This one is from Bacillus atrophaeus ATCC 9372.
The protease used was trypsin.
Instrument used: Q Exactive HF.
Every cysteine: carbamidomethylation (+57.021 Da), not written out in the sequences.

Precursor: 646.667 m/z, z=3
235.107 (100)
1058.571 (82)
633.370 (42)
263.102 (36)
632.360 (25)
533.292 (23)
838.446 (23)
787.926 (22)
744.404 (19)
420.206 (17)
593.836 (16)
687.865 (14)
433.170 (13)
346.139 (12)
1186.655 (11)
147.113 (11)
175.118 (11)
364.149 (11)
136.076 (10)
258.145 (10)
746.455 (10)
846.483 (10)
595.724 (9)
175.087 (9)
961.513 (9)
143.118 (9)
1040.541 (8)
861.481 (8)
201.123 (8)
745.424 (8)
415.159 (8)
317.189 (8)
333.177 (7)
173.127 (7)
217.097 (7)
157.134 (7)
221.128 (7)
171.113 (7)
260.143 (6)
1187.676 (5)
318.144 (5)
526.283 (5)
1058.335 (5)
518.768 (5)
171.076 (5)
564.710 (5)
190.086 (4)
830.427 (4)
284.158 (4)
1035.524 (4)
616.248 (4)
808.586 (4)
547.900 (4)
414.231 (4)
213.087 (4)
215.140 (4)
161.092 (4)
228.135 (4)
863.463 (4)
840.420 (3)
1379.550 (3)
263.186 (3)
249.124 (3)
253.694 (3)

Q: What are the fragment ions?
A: y1 +K = 147.113, y3 +GE = 333.177, y4 +S = 420.206, y5 +L = 533.292, y6 +V = 632.360, y8 +TI = 846.483, y9 +D = 961.513, y10 +P = 1058.571, y11 +K = 1186.655, y11(2+) = 593.836, y13(2+) +GM = 687.865, y14(2+) +L = 744.404, y15(2+) +S = 787.926, y16(2+) +T = 838.446, b2 +DF = 263.102, b3 +T = 364.149, y2-18 = 258.145, b3-18 = 346.139, b4-18 = 433.170, a2 = 235.107, int LG-28 = 143.118, int LG = 171.113, int SL-28 = 173.127, int SL = 201.123, int PD = 213.087, int TI = 215.140, int FT-28 = 221.128, int FT = 249.124, int MK = 260.143, int PDTIV = 526.283

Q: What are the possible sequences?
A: DFTSLGMKPDTIVLSGEK (0.99)

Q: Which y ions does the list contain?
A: y1, y3, y4, y5, y6, y8, y9, y10, y11, y13, y14, y15 and y16.

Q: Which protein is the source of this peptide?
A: Multifunctional fusion protein (secD, A0ABN3ZG29), residues 504 to 521.